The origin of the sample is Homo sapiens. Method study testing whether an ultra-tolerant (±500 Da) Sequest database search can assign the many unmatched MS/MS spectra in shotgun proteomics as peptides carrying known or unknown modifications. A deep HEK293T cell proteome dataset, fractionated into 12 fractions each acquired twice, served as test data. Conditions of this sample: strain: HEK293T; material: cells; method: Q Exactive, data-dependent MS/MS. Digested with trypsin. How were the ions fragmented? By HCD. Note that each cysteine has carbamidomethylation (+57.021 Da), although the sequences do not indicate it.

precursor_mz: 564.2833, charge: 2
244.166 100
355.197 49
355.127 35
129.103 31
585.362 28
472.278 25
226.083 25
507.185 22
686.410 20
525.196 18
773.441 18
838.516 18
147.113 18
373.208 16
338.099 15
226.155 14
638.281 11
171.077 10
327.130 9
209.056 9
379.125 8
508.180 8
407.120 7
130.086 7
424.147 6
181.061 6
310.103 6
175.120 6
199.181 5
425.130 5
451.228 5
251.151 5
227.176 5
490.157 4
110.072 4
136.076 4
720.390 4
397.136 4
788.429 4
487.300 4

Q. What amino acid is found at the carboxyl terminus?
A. Lysine, symbol K.

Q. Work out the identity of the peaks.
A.
ion	m/z
y1 +K	147.113
y2 +P	244.166
y3 +E	373.208
y4 +V	472.278
y5 +I	585.362
y6 +T	686.410
y7 +S	773.441
b2 +[Gln->pyro-Glu]-QN	226.083
b3 +E	355.127
y1-H2O	129.103
y1-NH3	130.086
y2-H2O	226.155
y3-H2O	355.197
b2-NH3	209.056
b3-NH3	338.099
b4-H2O	424.147
b4-NH3	425.130
b5-H2O	525.196
b6-H2O	638.281
a3	327.130

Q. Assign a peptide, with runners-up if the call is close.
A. [Gln->pyro-Glu]-QNESTIVEPK
Est. probability: 99%

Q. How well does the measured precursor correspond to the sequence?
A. Referenced to the computed m/z of 564.2826, the error is +1.3 ppm.